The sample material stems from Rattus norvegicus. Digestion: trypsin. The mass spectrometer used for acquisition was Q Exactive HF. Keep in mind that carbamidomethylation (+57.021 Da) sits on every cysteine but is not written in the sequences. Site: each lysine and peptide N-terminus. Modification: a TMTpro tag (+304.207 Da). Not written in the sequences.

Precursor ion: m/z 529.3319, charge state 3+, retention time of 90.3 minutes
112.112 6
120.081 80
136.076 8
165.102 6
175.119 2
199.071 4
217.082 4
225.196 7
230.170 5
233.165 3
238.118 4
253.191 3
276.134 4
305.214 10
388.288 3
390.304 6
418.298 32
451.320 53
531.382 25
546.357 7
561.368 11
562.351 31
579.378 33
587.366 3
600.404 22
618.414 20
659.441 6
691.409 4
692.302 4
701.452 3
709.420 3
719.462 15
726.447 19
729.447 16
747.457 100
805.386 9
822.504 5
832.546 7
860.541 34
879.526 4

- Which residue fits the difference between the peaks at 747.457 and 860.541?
  The gap equals 113.084 and corresponds to leucine or isoleucine (L/I), which has a residue mass of 113.084.

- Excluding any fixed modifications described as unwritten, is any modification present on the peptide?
  No modification to report.

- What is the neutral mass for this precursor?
  1584.974 Da. Working: subtract the proton mass 1.00728 from the m/z, then multiply by 3.

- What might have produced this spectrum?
  1. LISELFQK (99%)

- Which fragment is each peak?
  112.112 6 unknown
120.081 80 immonium F
136.076 8 unknown
165.102 6 unknown
175.119 2 unknown
199.071 4 int(SE-H2O)
217.082 4 int(SE)
225.196 7 unknown
230.170 5 unknown
233.165 3 unknown
238.118 4 unknown
253.191 3 unknown
276.134 4 int(FQ)
305.214 10 tag ion
388.288 3 unknown
390.304 6 a1
418.298 32 b1
451.320 53 y1
531.382 25 b2
546.357 7 unknown
561.368 11 y2-H2O
562.351 31 y2-NH3
579.378 33 y2
587.366 3 unknown
600.404 22 b3-H2O
618.414 20 b3
659.441 6 unknown
691.409 4 unknown
692.302 4 unknown
701.452 3 unknown
709.420 3 y3-NH3
719.462 15 a4
726.447 19 y3
729.447 16 b4-H2O
747.457 100 b4
805.386 9 unknown
822.504 5 y4-NH3
832.546 7 a5
860.541 34 b5
879.526 4 unknown